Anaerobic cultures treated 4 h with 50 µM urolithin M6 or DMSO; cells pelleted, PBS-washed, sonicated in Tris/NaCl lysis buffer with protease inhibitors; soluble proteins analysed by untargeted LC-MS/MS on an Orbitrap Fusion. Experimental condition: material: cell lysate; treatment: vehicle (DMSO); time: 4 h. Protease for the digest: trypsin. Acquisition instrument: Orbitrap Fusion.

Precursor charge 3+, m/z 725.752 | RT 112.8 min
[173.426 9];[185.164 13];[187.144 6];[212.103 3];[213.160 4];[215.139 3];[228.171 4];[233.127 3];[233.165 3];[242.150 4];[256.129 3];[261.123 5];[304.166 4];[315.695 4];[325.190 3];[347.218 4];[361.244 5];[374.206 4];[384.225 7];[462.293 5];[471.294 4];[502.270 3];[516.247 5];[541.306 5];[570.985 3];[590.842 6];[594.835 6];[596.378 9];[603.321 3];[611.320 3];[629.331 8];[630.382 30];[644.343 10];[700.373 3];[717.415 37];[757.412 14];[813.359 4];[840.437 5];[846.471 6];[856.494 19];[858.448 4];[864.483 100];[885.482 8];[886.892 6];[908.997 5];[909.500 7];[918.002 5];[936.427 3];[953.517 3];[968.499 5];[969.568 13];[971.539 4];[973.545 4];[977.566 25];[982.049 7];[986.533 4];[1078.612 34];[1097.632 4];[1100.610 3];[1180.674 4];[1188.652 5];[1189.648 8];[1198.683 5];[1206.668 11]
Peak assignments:
y3	361.244
y4	462.293
y6	630.382
y6 2+	315.695
y7	717.415
y8	864.483
y9	977.566
y10	1078.612
y11	1206.668
y17 2+	918.002
y18 2+	982.049
b2	213.160
b6	596.378
b7 2+	347.218
b8	856.494
b10	1097.632
b11	1198.683
y8-H2O	846.471
y11-H2O	1188.652
y11-NH3	1189.648
y11-H2O 2+	594.835
y17-H2O 2+	908.997
b11-H2O	1180.674
b11-H2O 2+	590.842
a2	185.164
internal TI-CO	187.144
internal TI	215.139
internal VK	228.171
internal PY-CO	233.127
internal IQ	242.150
internal PGT	256.129
internal PY	261.123
internal PYI	374.206
internal KPGT	384.225
internal PYIQ	502.270
internal PGTPY	516.247
internal PGTPYI	629.331
y17-H2O 2+ M+1	909.500
Top hit: LVKPGTPYIQTIFSPATTLK
Probability correct: 99%
Modified residues: none
Formula: C103H167N23O28
Calculated monoisotopic mass: 2174.2351 Da
Bond coverage: 13 of 19
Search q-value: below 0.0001
Precursor neutral mass: 2174.234 Da
Stretches of unproven order: L1-V2, P4-T6, P15-A16, T18-K20